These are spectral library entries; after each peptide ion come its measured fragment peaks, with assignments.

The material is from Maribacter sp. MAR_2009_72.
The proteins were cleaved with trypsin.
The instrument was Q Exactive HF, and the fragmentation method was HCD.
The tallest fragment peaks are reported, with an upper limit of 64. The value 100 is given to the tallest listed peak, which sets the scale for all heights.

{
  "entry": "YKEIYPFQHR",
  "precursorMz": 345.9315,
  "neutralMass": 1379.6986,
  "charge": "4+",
  "m_z": [101.071, 104.053, 110.071, 119.049, 120.081, 129.066, 129.102, 130.086, 136.075, 147.113, 158.092, 159.091, 175.119, 187.144, 191.081, 191.117, 196.144, 197.128, 214.154, 217.133, 219.112, 224.138, 226.119, 228.790, 245.128, 253.652, 262.138, 275.138, 286.139, 292.166, 294.154, 304.088, 308.154, 312.178, 312.673, 320.108, 334.170, 336.178, 336.681, 337.177, 342.682, 343.233, 393.180, 399.222, 404.183, 421.207, 422.220, 423.208, 440.235, 448.217, 469.228, 470.225, 471.222, 506.296, 525.244, 526.246, 534.293, 539.248, 570.277, 587.303, 593.311, 618.291, 619.292, 684.353],
  "h": [3, 5, 8, 8, 41, 5, 26, 10, 100, 15, 3, 11, 27, 3, 4, 19, 6, 14, 3, 18, 3, 4, 3, 3, 6, 9, 10, 4, 3, 6, 6, 4, 3, 10, 13, 3, 3, 8, 15, 3, 40, 3, 3, 10, 4, 10, 4, 5, 26, 7, 3, 7, 18, 3, 3, 4, 8, 7, 3, 40, 3, 4, 4, 3],
  "label": ["imm(Q)", "", "imm(H)", "", "imm(F)", "", "", "", "imm(Y)", "", "y1-NH3", "", "y1", "", "", "", "", "", "", "int. PF-CO", "", "", "", "y5 3+", "int. PF", "", "", "b2-NH3", "", "b2", "y4 2+", "", "", "y2", "", "", "y5-NH3 2+", "", "", "", "y5 2+", "", "", "", "b3-NH3", "b3", "", "y3-NH3", "y3", "", "", "", "", "a4", "", "", "b4", "", "y4-NH3", "y4", "", "", "", "y5"]
}
P(correct): 99%